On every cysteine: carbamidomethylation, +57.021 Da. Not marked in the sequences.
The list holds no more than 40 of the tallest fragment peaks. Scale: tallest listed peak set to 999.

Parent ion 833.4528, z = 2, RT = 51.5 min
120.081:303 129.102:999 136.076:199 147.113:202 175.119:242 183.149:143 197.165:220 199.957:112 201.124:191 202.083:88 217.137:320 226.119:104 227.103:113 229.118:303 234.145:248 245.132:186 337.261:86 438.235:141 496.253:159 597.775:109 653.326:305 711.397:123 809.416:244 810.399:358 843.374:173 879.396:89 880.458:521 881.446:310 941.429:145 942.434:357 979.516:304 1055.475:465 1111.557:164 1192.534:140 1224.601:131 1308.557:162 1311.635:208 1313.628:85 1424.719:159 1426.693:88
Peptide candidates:
1. KLLSNMVAGVTNGFSK, almost certain, 99%
Modified residues: none | Molecular formula: C73H124N20O22S | Calculated monoisotopic mass: 1664.8920 Da | Intensity explained: 43% | Cleavages seen: 10 of 15 | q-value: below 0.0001 | From protein: Large ribosomal subunit protein uL6 (rplF, A0A0B7H039) | Precursor neutral mass: 1664.891 Da
Fragment assignments:
- 120.081: immonium F
- 129.102: y1-H2O
- 147.113: y1
- 234.145: y2
- 337.261: b3-H2O
- 438.235: y4
- 653.326: y6
- 809.416: y8
- 880.458: y9
- 979.516: y10
- 1224.601: y12
- 1311.635: y13
- 1424.719: y14

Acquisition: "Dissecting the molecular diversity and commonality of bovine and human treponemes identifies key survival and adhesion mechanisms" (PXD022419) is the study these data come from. Recorded for this sample: organism: Treponema phagedenis; material: cell pellet. Proteins were subjected to digestion with trypsin. The instrument was Q Exactive.